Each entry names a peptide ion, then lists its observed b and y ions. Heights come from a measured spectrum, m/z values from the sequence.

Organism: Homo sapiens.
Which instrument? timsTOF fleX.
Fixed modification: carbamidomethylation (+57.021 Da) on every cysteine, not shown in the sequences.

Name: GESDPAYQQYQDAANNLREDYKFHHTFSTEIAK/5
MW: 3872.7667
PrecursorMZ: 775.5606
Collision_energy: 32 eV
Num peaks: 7
274.103 100 b3
389.130 86 b4
557.220 34 b6
720.284 26 b7
804.912 74 y13^2
848.342 65 b8
976.401 40 b9

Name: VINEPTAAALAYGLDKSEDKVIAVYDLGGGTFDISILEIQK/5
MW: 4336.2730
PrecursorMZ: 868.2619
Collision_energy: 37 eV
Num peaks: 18
327.203 47 b3
456.245 27 b4
517.298 86 y4
553.298 33 b5
603.342 61 y10^2
630.382 27 y5
682.377 60 y12^2
743.466 40 y6
795.940 45 y15^2
830.498 100 y7
853.454 38 y16^2
867.457 96 b9
943.582 52 y8
1058.609 62 y9
1076.580 36 y20^2
1093.571 58 b21^2
1205.678 9 y10
1477.790 26 y14

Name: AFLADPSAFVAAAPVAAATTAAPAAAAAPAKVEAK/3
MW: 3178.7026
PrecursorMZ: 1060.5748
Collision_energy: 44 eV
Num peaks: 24
332.197 92 b3
446.261 70 y4
518.261 69 b5
597.846 90 y13^2
615.314 44 b6
633.364 52 y14^2
702.346 44 b7
742.446 44 y7
773.383 40 b8
805.449 55 y18^2
813.483 43 y8
920.451 50 b9
974.547 90 y22^2
1010.065 77 y23^2
1019.520 51 b10
1045.584 58 y24^2
1081.102 68 y25^2
1090.557 83 b11
1130.637 55 y26^2
1194.684 40 y13
1232.631 37 b13
1239.689 46 y28^2
1331.732 100 y30^2
1424.764 62 y32^2

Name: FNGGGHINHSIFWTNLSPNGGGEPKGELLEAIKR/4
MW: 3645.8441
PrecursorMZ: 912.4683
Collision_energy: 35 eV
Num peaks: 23
467.718 100 b9^2
487.335 61 y4
511.234 81 b10^2
567.776 54 b11^2
641.310 91 b12^2
683.326 75 b7
729.462 62 y6
734.349 97 b13^2
784.873 81 b14^2
797.369 11 b8
841.895 58 b15^2
882.984 57 y17^2
898.437 59 b16^2
926.500 79 y18^2
934.428 22 b9
941.953 81 b17^2
971.588 34 y8
983.042 57 y19^2
1021.460 41 b10
1040.063 79 y20^2
1090.587 69 y21^2
1134.544 42 b11
1281.612 48 b12

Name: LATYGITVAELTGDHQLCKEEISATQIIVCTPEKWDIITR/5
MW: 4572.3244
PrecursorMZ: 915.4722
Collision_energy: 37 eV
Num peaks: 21
449.239 34 b4
502.335 43 y4
506.261 47 b5
579.319 82 y9^2
619.345 56 b6
629.843 98 y10^2
709.858 63 y11^2
720.393 65 b7
759.393 100 y12^2
803.441 66 y6
815.935 71 y13^2
872.477 9 y14^2
931.536 72 y7
936.506 48 y15^2
1022.548 81 y17^2
1066.064 21 y18^2
1132.625 37 b11
1258.679 35 y10
1301.147 25 b24^2
1472.242 12 b27^2
1630.862 39 y13

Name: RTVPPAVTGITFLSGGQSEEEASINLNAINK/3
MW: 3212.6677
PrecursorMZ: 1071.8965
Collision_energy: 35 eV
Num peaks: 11
445.277 74 y4
559.320 73 y5
672.404 53 y6
786.447 43 y7
887.434 67 y17^2
986.563 27 y9
1014.523 98 b20^2
1061.027 39 y20^2
1214.621 73 b24^2
1477.267 60 b29^2
1478.767 100 y29^2

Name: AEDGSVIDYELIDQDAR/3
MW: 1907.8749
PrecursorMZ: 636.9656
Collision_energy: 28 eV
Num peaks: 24
359.180 21 y6^2
361.183 15 y3
373.135 15 b4
415.722 34 y7^2
460.167 20 b5
480.243 15 y8^2
489.242 28 y4
559.236 25 b6
561.775 22 y9^2
604.269 63 y5
672.320 22 b7
717.353 100 y6
787.347 42 b8
830.437 60 y7
854.905 17 y15^2
950.410 16 b9
959.479 17 y8
1079.453 35 b10
1122.543 14 y9
1192.537 22 b11
1237.570 11 y10
1305.621 12 b12
1350.654 6 y11
1420.648 5 b13

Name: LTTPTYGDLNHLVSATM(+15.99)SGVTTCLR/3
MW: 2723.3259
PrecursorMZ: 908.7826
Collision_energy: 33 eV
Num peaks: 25
514.287 11 b5
549.281 22 y4
571.271 67 y10^2
650.305 69 y12^2
650.329 63 y5
663.838 51 b12^2
677.350 22 b6
713.372 100 b13^2
734.372 47 b7
806.419 44 y7
824.911 48 y15^2
893.451 30 y8
959.964 65 b18^2
988.475 58 b19^2
995.988 58 y18^2
1024.499 63 y19^2
1040.486 19 y9
1088.533 45 b21^2
1106.030 30 y20^2
1141.534 10 y10
1156.554 50 y21^2
1205.080 80 y22^2
1212.571 40 y11
1255.604 18 y23^2
1511.756 19 y14

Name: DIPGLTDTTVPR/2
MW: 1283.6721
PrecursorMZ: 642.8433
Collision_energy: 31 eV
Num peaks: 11
272.172 79 y2
371.240 81 y3
472.288 11 y4
496.277 62 b5
573.336 56 y5
597.324 41 b6
688.362 74 y6
789.410 69 y7
902.494 100 y8
959.516 72 y9
1056.568 88 y10

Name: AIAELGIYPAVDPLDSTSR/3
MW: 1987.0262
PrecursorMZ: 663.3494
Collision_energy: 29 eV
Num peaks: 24
256.166 32 b3
385.208 20 b4
388.201 28 y7^2
445.714 34 y8^2
450.231 24 y4
495.249 44 y9^2
555.314 36 b6
565.258 100 y5
579.293 42 y11^2
660.825 36 y12^2
668.398 49 b7
678.342 36 y6
775.394 58 y7
802.420 14 y15^2
831.461 39 b8
890.421 65 y8
902.460 38 y17^2
928.514 18 b9
989.490 33 y9
999.551 12 b10
1060.527 25 y10
1157.580 25 y11
1213.646 24 b12
1320.643 23 y12

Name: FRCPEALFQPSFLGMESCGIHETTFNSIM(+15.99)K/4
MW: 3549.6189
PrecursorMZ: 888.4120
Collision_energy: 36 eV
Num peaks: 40
381.174 9 b6^2
437.716 48 b7^2
464.207 17 b3
494.264 9 y4
511.250 20 b8^2
561.260 15 b4
575.279 39 b9^2
608.307 13 y5
612.290 30 y10^2
623.805 30 b10^2
667.322 20 b11^2
690.303 17 b5
697.343 20 y12^2
740.856 32 b12^2
755.376 23 y6
761.340 50 b6
777.358 16 y13^2
797.398 20 b13^2
820.874 21 y14^2
825.909 23 b14^2
856.423 13 y7
874.424 100 b7
885.395 15 y15^2
891.429 16 b15^2
950.916 12 y16^2
957.471 24 y8
979.426 62 y17^2
1021.492 32 b8
1035.968 39 y18^2
1079.481 12 b18^2
1086.514 3 y9
1109.502 24 y19^2
1149.551 53 b9
1153.019 12 y20^2
1201.545 64 y21^2
1223.573 6 y10
1265.574 19 y22^2
1333.636 7 b11
1395.650 6 y24^2
1480.704 7 b12

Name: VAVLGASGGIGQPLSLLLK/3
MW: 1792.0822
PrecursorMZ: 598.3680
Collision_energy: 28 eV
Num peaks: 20
373.281 57 y3
383.265 19 b4
392.271 100 y7^2
486.365 42 y4
511.324 47 b6
573.397 13 y5
598.356 46 b7
655.377 50 b8
686.481 38 y6
705.919 49 y15^2
712.399 56 b9
783.534 64 y7
825.483 45 b10
882.504 61 b11
911.592 35 y8
968.614 46 y9
1010.563 9 b12
1138.719 10 y11
1195.741 50 y12
1420.816 8 b16